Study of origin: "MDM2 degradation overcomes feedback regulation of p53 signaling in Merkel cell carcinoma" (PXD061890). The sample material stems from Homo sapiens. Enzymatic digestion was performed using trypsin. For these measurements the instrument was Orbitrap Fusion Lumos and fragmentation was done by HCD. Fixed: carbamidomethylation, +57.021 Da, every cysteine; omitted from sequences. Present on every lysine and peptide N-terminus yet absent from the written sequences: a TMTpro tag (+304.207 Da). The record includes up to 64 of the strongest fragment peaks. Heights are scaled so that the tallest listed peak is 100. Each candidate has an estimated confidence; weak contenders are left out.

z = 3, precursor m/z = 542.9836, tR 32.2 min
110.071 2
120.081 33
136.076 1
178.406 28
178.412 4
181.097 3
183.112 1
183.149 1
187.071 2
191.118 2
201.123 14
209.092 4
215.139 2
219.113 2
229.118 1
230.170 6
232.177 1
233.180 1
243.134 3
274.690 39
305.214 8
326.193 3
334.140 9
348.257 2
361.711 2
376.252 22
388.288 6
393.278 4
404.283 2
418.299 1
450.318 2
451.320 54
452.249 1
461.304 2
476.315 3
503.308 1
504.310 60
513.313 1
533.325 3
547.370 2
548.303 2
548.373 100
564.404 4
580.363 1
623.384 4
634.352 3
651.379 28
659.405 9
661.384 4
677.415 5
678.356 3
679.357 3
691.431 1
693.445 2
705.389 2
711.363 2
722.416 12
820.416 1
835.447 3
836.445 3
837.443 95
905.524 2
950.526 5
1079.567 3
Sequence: AQFADIEPK
Confidence: 99%
Modifications: only the fixed ones
Chemical formula: C62[13C]14H121N13[15N]4O21
Calculated monoisotopic mass: 1625.9274 Da
Precursor error: +1.0 ppm
Bonds covered: 8 of 8
Order not shown by the fragments: none
Assignments: 120.081: immonium F, 187.071: int. AD, 191.118: int. FA-28, 201.123: int. DI-28, 215.139: int. IE-28, 219.113: int. FA, 229.118: int. DI, 243.134: int. IE, 274.690: y2^2, 305.214: tag ion, 326.193: y6^3, 334.140: int. FAD, 348.257: a1, 376.252: b1, 451.320: y1, 476.315: a2, 504.310: b2, 548.373: y2, 623.384: a3, 634.352: b3-17, 651.379: b3, 659.405: y3-18, 677.415: y3, 705.389: b4-17, 722.416: b4, 820.416: b5-17, 837.443: b5, 905.524: y5, 950.526: b6, 1079.567: b7